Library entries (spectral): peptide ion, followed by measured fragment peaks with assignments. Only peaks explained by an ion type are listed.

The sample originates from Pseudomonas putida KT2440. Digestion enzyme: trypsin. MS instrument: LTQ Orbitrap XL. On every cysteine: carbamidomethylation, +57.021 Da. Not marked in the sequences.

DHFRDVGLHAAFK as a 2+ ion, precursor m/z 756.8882
BEGIN PEAKS
(110.072, 20) Imm-H
(129.103, 21) y1-H2O
(294.181, 13) y2
(365.218, 30) y3
(436.257, 21) y4
(539.265, 66) b9^2
(574.783, 69) b10^2
(610.302, 100) b11^2
(683.842, 20) b12^2
(699.372, 73) y12^2
(747.885, 20) precursor-H2O^2
(748.374, 11) precursor-NH3^2
(940.458, 19) b8
(1077.507, 5) b9
(1148.545, 5) b10
END PEAKS
ID confidence: confident